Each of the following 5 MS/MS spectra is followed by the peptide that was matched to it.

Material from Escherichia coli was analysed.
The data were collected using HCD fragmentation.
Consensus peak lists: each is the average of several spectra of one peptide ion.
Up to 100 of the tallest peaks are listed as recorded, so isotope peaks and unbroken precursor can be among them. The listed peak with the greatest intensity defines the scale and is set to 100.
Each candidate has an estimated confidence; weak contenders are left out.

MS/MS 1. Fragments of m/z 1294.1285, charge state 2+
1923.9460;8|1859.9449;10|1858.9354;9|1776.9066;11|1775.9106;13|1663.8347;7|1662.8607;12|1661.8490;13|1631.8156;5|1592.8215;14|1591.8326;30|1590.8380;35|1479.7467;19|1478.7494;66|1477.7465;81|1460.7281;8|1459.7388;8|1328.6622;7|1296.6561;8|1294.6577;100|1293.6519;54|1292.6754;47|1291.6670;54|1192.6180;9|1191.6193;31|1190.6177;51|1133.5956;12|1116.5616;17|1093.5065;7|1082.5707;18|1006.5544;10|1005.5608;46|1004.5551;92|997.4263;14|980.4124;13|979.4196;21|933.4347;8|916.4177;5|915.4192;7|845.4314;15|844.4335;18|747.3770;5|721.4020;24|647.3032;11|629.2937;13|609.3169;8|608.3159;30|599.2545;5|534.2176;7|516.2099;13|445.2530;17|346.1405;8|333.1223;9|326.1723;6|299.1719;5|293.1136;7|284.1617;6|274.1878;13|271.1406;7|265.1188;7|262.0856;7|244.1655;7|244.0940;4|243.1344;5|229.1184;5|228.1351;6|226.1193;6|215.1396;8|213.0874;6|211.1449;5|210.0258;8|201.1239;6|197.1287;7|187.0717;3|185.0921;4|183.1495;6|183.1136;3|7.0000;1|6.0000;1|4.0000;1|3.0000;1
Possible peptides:
  EYASTIM[+15.9949]NAIWTGEPSVIYGNVR, 99%
Mods: oxidation on M7 | Share of listed intensity explained: 70% | Source protein: Alpha-galactosidase (melA, P06720)
Assigned peaks: 185.0921 int. PS; 187.0717 int. GE; 197.1287 int. TI-H2O; 215.1396 int. TI; 262.0856 int. M[+15.9949]N; 265.1188 a2; 271.1406 int. GNV; 274.1878 y2; 284.1617 int. PSV; 293.1136 b2; 299.1719 int. NAI; 333.1223 int. M[+15.9949]NA; 346.1405 b3-H2O; 445.2530 y4; 534.2176 b5-H2O; 608.3159 y5; 609.3169 y5 M+1; 647.3032 b6-H2O; 721.4020 y6; 933.4347 b9-CH4SO; 979.4196 b9-H2O; 980.4124 b9-H2O M+1; 997.4263 b9; 1004.5551 y9; 1005.5608 y9 M+1; 1006.5544 y9 M+2; 1116.5616 y10-NH3; 1133.5956 y10; 1190.6177 y11; 1191.6193 y11 M+1; 1192.6180 y11 M+2; 1291.6670 y12; 1292.6754 y12 M+1; 1459.7388 y13-H2O; 1460.7281 y13-NH3; 1477.7465 y13; 1478.7494 y13 M+1; 1479.7467 y13 M+2; 1590.8380 y14; 1591.8326 y14 M+1; 1592.8215 y14 M+2; 1775.9106 y16; 1776.9066 y16 M+1; 1858.9354 y17-CH4SO; 1859.9449 y17-CH4SO M+1

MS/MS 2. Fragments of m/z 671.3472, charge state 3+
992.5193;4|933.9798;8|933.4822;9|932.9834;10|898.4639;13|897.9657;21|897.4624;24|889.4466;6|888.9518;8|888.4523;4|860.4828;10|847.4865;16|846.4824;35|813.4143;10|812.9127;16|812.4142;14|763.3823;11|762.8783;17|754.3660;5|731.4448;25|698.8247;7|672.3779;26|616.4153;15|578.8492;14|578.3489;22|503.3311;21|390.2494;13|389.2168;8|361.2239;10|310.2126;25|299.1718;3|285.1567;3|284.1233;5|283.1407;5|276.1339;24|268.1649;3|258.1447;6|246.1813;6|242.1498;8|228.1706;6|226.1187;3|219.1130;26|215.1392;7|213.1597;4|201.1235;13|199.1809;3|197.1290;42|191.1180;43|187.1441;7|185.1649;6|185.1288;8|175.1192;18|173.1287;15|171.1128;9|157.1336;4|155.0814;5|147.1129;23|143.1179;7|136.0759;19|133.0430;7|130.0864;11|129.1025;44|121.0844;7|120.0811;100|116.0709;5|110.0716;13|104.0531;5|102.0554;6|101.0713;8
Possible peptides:
  FAGLVKDFNC[+57.0215]EDIISRK, 99%
Mods: carbamidomethylation on C10 | Share of listed intensity explained: 66% | Source protein: 3-oxoacyl-[acyl-carrier-protein] synthase 2 (fabF, P0AAI5)
Assigned peaks: 102.0554 immonium E; 120.0811 immonium F; 121.0844 immonium F M+1; 129.1025 y1-H2O; 130.0864 y1-NH3; 133.0430 immonium C(cam); 143.1179 int. GL-CO; 147.1129 y1; 171.1128 int. GL; 173.1287 int. IS-CO; 185.1649 int. LV-CO; 191.1180 a2; 201.1235 int. IS; 213.1597 int. LV; 219.1130 b2; 228.1706 int. VK; 242.1498 int. AGL; 276.1339 b3; 361.2239 a4; 389.2168 b4; 390.2494 y3; 503.3311 y4; 616.4153 y5; 731.4448 y6; 754.3660 y12-NH3 2+; 762.8783 y12 2+; 763.3823 y12 2+ M+1; 812.4142 y13 2+; 812.9127 y13 2+ M+1; 813.4143 y13 2+ M+2; 860.4828 y7; 888.4523 y15-H2O 2+; 888.9518 y15-NH3 2+; 889.4466 y15-NH3 2+ M+1; 897.4624 y15 2+; 897.9657 y15 2+ M+1; 898.4639 y15 2+ M+2; 932.9834 y16 2+; 933.4822 y16 2+ M+1; 933.9798 y16 2+ M+2; 992.5193 b9

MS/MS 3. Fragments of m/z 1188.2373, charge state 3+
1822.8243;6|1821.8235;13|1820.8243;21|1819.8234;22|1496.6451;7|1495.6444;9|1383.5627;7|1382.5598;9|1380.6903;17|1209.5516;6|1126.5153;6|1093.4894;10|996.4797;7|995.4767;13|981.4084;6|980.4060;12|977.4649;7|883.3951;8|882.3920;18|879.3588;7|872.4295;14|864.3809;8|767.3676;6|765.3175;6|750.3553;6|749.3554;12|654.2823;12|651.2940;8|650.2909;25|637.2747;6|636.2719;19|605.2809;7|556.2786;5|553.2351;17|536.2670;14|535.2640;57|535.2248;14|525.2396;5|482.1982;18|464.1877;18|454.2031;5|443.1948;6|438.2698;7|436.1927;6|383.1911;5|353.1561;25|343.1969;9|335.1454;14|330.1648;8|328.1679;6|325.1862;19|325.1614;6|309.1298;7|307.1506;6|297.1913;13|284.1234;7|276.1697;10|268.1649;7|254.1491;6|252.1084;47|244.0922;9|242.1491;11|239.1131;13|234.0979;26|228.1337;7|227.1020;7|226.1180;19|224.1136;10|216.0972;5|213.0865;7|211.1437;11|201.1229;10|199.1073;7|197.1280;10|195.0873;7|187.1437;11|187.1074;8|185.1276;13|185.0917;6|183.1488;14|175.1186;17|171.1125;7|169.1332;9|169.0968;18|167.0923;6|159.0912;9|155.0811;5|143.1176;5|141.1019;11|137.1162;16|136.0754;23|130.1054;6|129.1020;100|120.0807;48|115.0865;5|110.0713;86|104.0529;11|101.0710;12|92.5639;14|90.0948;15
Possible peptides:
  GGHTEATIDLMTLAGFKPAGVLC[+57.0215]ELTNDDGTMAR, 99%
Mods: carbamidomethylation on C23 | Share of listed intensity explained: 70% | Source protein: 3,4-dihydroxy-2-butanone 4-phosphate synthase (ribB, P0A7J0)
Assigned peaks: 104.0529 immonium M; 110.0713 immonium H; 120.0807 immonium F; 141.1019 int. PA-CO; 167.0923 int. GH-CO; 169.0968 int. PA; 175.1186 y1; 185.1276 int. LA; 195.0873 int. GH; 216.0972 int. TN; 224.1136 a3; 226.1180 int. PAG; 228.1337 int. AGV; 234.0979 b3-H2O; 239.1131 int. HT; 242.1491 int. LAG; 252.1084 b3; 276.1697 int. FK; 297.1913 int. KPA; 325.1614 a4; 325.1862 int. PAGV; 330.1648 int. TID; 335.1454 b4-H2O; 343.1969 int. TLAG; 353.1561 b4; 438.2698 int. PAGVL; 454.2031 a5; 464.1877 b5-H2O; 482.1982 b5; 525.2396 a6; 535.2248 b6-H2O; 535.2640 y5; 536.2670 y5 M+1; 553.2351 b6; 605.2809 b12-H2O 2+; 636.2719 b7-H2O; 637.2747 b7-H2O M+1; 650.2909 y6; 651.2940 y6 M+1; 654.2823 b7; 749.3554 b8-H2O; 750.3553 b8-H2O M+1; 765.3175 y7; 767.3676 b8; 864.3809 b9-H2O; 872.4295 b17 2+; 879.3588 y8; 882.3920 b9; 883.3951 b9 M+1; 977.4649 b10-H2O; 980.4060 y9; 981.4084 y9 M+1; 995.4767 b10; 996.4797 b10 M+1; 1093.4894 y10; 1126.5153 b11; 1209.5516 b12-H2O; 1382.5598 y12; 1383.5627 y12 M+1; 1495.6444 y13; 1496.6451 y13 M+1; 1819.8234 y17; 1820.8243 y17 M+1; 1821.8235 y17 M+2; 1822.8243 y17 M+3

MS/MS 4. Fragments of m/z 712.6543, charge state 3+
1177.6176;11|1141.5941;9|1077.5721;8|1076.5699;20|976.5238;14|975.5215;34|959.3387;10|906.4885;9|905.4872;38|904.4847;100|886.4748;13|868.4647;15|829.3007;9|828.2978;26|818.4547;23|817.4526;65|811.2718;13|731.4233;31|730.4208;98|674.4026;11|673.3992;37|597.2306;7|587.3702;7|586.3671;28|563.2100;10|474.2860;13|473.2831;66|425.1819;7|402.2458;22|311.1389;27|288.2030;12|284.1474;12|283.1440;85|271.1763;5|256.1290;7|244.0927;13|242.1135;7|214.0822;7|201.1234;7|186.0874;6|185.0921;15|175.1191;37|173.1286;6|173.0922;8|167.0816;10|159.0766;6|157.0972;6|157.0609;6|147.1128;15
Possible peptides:
  FYNGDC[+57.0215]AMTTASSGSLANIR, 99%
Mods: carbamidomethylation on C6 | Share of listed intensity explained: 89% | Source protein: sn-glycerol-3-phosphate-binding periplasmic protein UgpB (ugpB, P0AG80)
Assigned peaks: 159.0766 int. AS; 173.0922 int. TA; 173.1286 int. SL-CO; 175.1191 y1; 186.0874 int. AN; 201.1234 int. SL; 271.1763 y2-NH3; 283.1440 a2; 284.1474 a2 M+1; 288.2030 y2; 311.1389 b2; 402.2458 y3; 425.1819 b3; 473.2831 y4; 474.2860 y4 M+1; 586.3671 y5; 587.3702 y5 M+1; 597.2306 b5; 673.3992 y6; 674.4026 y6 M+1; 730.4208 y7; 731.4233 y7 M+1; 811.2718 b7-NH3; 817.4526 y8; 818.4547 y8 M+1; 828.2978 b7; 829.3007 b7 M+1; 886.4748 y9-H2O; 904.4847 y9; 905.4872 y9 M+1; 906.4885 y9 M+2; 959.3387 b8; 975.5215 y10; 976.5238 y10 M+1; 1076.5699 y11; 1077.5721 y11 M+1; 1177.6176 y12

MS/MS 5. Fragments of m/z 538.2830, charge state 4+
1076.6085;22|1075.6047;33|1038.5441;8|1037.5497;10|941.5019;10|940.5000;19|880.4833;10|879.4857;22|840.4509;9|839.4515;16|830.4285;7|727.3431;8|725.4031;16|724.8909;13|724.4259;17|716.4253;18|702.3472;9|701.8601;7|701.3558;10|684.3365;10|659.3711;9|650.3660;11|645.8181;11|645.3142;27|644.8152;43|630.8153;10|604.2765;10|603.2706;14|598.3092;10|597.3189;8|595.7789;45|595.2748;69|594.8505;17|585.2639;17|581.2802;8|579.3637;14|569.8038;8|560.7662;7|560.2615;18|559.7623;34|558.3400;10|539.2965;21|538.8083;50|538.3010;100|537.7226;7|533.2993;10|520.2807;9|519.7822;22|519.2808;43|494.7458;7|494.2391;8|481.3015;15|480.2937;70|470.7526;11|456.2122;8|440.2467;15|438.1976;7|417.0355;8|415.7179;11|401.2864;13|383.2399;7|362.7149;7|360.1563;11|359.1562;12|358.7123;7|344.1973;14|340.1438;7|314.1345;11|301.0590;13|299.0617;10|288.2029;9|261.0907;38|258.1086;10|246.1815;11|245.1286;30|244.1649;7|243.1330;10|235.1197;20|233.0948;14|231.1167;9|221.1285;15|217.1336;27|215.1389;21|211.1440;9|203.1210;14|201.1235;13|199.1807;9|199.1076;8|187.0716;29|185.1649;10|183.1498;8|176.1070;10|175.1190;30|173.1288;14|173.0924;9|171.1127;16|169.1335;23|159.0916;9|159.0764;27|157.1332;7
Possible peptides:
  GEATPFVMELPVYHVPHVK, 99%
Mods: none | Share of listed intensity explained: 29% | Source protein: Fe(2+) transporter FeoB (feoB, P33650)
Assigned peaks: 159.0764 a2; 187.0716 b2; 246.1815 y2; 258.1086 b3; 344.1973 int. PFV; 358.7123 y6 2+; 359.1562 b4; 360.1563 int. VME; 383.2399 y3; 438.1976 b5-H2O; 440.2467 y7 2+; 456.2122 b5; 480.2937 y4; 481.3015 y4 M+1; 579.3637 y5; 585.2639 b6-H2O; 594.8505 y10 2+; 604.2765 int. PFVME; 650.3660 y11-H2O 2+; 659.3711 y11 2+; 684.3365 b7-H2O; 702.3472 b7; 716.4253 y6; 724.8909 y12 2+; 725.4031 y12 2+ M+1; 839.4515 y14-NH3 2+; 879.4857 y7; 880.4833 y7 M+1; 1075.6047 y9; 1076.6085 y9 M+1